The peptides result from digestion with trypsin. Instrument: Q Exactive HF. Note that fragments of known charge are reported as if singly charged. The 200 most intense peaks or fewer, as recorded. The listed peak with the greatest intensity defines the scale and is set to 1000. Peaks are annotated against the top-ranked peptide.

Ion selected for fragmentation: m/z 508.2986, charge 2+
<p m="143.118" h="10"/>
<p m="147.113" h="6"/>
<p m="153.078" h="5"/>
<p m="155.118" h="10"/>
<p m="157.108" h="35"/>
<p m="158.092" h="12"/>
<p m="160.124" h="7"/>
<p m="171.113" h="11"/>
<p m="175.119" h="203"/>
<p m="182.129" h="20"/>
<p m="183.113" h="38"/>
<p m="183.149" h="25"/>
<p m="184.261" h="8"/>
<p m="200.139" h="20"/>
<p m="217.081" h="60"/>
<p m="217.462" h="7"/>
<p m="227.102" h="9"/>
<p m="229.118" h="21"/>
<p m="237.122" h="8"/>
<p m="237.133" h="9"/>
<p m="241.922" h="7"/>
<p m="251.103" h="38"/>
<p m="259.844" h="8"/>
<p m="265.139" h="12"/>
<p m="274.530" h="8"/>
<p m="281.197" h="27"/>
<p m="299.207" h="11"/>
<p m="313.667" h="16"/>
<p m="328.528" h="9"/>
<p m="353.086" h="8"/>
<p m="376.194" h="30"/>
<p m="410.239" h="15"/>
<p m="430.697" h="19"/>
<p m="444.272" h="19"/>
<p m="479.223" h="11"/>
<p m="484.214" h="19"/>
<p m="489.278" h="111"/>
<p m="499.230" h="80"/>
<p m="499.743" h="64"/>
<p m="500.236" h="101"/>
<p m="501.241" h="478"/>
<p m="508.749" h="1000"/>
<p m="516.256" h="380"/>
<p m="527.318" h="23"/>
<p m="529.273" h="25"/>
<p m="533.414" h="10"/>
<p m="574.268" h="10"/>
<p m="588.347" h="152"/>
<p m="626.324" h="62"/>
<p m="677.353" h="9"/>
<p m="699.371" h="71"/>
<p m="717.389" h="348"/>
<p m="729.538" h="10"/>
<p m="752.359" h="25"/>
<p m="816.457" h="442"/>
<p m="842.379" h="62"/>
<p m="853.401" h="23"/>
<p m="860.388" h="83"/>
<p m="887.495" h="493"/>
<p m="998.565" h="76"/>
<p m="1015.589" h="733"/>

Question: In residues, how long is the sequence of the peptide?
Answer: 9 residues long.

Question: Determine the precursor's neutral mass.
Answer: 1014.583 Da, the result of (m/z minus 1.00728) times 2.

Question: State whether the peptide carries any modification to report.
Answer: No, none to report.

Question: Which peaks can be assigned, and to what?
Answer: 1015.589 prec; 887.495 y8; 816.457 y7; 717.389 y6; 175.119 y1; 588.347 y5; 489.278 y4; 183.113 b2-NH3; 157.108 y1-H2O; 376.194 y3; 281.197 b3-H2O; 527.318 b5; 229.118 int(VE); 182.129 b2-H2O; 200.139 b2; 410.239 b4-H2O; 158.092 y1-NH3; 171.113 int(AV); 299.207 b3; 143.118 int(AV-CO)

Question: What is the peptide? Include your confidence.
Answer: KAVEVISNR (0.99)

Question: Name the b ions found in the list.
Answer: b2, b3 and b5.

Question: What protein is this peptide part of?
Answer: Ribosomal L1 domain-containing protein 1 (Rsl1d1, Q8BVY0), residues 38 to 46.

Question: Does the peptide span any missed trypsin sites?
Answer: 1 missed: after K1.

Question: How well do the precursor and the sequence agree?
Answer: The theoretical value, m/z 508.2984, yields a relative error of +0.4 ppm.